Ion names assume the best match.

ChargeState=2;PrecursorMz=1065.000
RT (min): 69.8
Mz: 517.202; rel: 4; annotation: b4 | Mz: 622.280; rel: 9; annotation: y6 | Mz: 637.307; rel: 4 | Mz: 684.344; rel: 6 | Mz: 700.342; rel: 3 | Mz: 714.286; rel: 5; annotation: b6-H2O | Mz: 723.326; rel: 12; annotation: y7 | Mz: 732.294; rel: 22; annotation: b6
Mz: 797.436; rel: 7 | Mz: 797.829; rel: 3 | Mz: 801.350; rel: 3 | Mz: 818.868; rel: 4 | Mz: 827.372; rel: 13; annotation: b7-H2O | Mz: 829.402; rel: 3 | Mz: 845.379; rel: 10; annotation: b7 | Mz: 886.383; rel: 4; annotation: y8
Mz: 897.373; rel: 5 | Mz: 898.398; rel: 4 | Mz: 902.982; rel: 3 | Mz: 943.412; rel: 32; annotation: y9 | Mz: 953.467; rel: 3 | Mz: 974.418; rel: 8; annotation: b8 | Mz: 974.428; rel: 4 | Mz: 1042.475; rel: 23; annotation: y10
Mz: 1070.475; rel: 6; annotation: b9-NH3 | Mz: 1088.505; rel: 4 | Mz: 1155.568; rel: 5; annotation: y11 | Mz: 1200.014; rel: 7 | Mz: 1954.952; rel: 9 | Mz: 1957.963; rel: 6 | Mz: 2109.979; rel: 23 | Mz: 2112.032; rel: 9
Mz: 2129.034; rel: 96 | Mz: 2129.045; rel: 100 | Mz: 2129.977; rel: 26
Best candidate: [-17.0265]-QYNQNTIEIVGYTDSTGSR 0.99
Modifications: cyclisation to pyroglutamate on the N-terminus
Elemental formula: C90H137N25O35
Calculated monoisotopic mass: 2127.9709 Da
Intensity explained: 31%
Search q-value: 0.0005
Residues whose order the peaks leave open: Q1-Q4, N5-T6, D14-R19

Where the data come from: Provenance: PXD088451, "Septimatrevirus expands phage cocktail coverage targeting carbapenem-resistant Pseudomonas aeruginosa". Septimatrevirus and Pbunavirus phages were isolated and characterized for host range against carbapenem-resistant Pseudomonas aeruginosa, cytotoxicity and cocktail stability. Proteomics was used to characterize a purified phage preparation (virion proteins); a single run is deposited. Digest: trypsin. Instrument of acquisition: timsTOF HT.